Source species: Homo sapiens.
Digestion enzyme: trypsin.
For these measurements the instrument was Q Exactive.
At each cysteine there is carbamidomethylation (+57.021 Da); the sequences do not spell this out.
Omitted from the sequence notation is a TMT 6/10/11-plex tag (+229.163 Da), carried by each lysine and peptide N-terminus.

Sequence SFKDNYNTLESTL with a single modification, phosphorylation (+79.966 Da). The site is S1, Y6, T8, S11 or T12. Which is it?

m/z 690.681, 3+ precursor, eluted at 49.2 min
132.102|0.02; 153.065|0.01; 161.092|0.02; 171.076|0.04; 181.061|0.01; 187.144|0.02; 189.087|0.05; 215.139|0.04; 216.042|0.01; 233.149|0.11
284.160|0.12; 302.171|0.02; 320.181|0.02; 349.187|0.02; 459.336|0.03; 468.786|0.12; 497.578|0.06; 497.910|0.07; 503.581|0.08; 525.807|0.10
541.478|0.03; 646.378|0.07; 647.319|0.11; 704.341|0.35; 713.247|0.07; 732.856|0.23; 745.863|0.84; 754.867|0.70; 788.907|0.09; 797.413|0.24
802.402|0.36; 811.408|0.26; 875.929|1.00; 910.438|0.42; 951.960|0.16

The answer is Y6, corresponding to SFKDNY[Phospho]NTLESTL. The observation of b6²⁺ at 647.319 and b7²⁺ at 704.341 is consistent with Y6 and inconsistent with T8. Fits Y6, not S1: b4²⁺ at 468.786 and b5²⁺ at 525.807. The fragment evidence, b7²⁺ at 704.341, b8²⁺ at 754.867 and b10²⁺ at 875.929, agrees with Y6 but not with S11.

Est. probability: 0.99
Peak labels:
132.102,y1
233.149,y2
320.181,y3
468.786,b4²⁺
525.807,b5²⁺
647.319,b6²⁺
704.341,b7²⁺
754.867,b8²⁺
811.408,b9²⁺
875.929,b10²⁺
215.139,y2-H2O
302.171,y3-H2O
745.863,b8-H2O²⁺
802.402,b9-H2O²⁺
910.438,b11-H2O²⁺
161.092,ST-CO internal
171.076,ST-H2O internal
189.087,ST internal
216.042,imm(Y(ph))